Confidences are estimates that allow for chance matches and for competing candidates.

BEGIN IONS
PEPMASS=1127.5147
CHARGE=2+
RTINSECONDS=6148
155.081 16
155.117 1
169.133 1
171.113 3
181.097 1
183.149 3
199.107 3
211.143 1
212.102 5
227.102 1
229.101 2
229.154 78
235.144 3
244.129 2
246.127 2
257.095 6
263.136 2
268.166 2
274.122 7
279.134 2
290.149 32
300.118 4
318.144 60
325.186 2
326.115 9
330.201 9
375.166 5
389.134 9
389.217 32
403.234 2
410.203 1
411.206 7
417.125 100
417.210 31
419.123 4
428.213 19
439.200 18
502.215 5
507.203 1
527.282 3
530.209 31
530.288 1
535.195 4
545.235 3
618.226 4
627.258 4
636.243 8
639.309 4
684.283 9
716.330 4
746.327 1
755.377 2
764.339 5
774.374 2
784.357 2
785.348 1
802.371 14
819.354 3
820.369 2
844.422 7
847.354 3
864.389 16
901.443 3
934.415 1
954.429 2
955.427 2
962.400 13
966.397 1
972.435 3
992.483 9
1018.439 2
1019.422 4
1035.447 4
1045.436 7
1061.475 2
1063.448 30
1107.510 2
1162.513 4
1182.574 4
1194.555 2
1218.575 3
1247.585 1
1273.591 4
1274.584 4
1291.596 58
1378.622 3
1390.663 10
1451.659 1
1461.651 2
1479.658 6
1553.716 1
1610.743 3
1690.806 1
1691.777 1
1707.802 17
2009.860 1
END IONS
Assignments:
229.154  y2 +PL
330.201  y3 +T
992.483  y8
1107.510  y9 +D
1194.555  y10 +S
1291.596  y11 +P
1553.716  y13 +YV
1610.743  y14 +G
1707.802  y15 +P
274.122  b2 +C[Carbamidomethyl]L
211.143  y2-H2O
1273.591  y11-H2O
246.127  a2
268.166  internal LPG
300.118  internal PSD
318.144  internal PGY
375.166  internal PNY
417.210  internal PGYV
428.213  internal PSDK
535.195  internal PNYC[Carbamidomethyl]
636.243  internal PNYC[Carbamidomethyl]T
639.309  internal PSDKPN
1274.584  y11-H2O 13C
Candidates:
  C[Carbamidomethyl]LC[Carbamidomethyl]LPGYVPSDKPNYC[Carbamidomethyl]TPL (0.99)
PTMs: carbamidomethylation on C1, carbamidomethylation on C3 and carbamidomethylation on C16
Formula: C99H152N24O30S3
Calculated mass: 2253.0268 Da
Matched intensity: 40%
Cleavages seen: 10 of 18
Protein: Latent-transforming growth factor beta-binding protein 1 (LTBP1, Q14766)
Species: Homo sapiens
Order not fixed by the main ion series: C1-L2, C3-L4, Y7-V8, K12-C16, P18-L19

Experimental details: The sample was sourced from Homo sapiens. The sample: clinical group: rheumatoid arthritis; material: CD14+ monocytes; treatment: tocilizumab; time: 4 months; method: LC-MS/MS Q Exactive. Which fragmentation method? HCD.